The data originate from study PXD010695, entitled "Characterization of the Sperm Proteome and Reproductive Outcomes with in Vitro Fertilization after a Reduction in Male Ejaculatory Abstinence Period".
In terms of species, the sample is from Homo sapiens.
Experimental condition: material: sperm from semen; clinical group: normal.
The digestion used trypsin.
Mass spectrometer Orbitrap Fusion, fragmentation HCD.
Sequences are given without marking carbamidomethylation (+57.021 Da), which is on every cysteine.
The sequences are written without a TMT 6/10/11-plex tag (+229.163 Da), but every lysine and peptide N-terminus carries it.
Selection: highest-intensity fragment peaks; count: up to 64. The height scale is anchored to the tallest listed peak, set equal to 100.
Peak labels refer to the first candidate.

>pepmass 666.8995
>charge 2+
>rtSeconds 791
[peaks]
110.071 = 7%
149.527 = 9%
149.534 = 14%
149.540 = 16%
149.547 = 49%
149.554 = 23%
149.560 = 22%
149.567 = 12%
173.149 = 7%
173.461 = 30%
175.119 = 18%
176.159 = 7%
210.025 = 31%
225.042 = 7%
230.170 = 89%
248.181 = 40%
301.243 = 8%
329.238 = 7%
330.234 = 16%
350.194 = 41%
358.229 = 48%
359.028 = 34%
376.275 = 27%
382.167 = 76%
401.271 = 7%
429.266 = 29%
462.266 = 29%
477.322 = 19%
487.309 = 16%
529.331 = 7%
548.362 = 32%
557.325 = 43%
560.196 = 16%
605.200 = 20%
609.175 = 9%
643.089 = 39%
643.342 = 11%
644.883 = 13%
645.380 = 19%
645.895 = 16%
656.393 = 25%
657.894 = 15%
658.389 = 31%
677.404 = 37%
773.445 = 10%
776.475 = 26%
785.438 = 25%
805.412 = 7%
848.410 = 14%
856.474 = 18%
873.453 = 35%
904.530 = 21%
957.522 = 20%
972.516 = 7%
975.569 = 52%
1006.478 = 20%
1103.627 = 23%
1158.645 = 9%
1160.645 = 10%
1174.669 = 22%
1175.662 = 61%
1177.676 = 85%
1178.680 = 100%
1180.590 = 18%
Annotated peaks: {"y1 +K": 376.275, "y2 +T": 477.322, "y3 +A": 548.362, "y4 +E": 677.404, "y5 +V": 776.475, "y6 +Q": 904.530, "y7 +A": 975.569, "b1 +Q": 358.229, "b2 +A": 429.266, "b3 +Q": 557.325, "b4 +V": 656.393, "b5 +E": 785.438, "b6 +A": 856.474, "b7 +T": 957.522, "a1": 330.234, "a2": 401.271, "a3": 529.331, "precursor-H2O(2+)": 657.894, "precursor-NH3(2+)": 658.389, "intact tag": 230.170}
Ranking:
- QAQVEATK: confident
Mods: only the fixed ones; Precursor error: +2.2 ppm; Matched intensity: 36%; Bond coverage: 7 of 7; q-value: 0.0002; Measured neutral mass: 1331.784 Da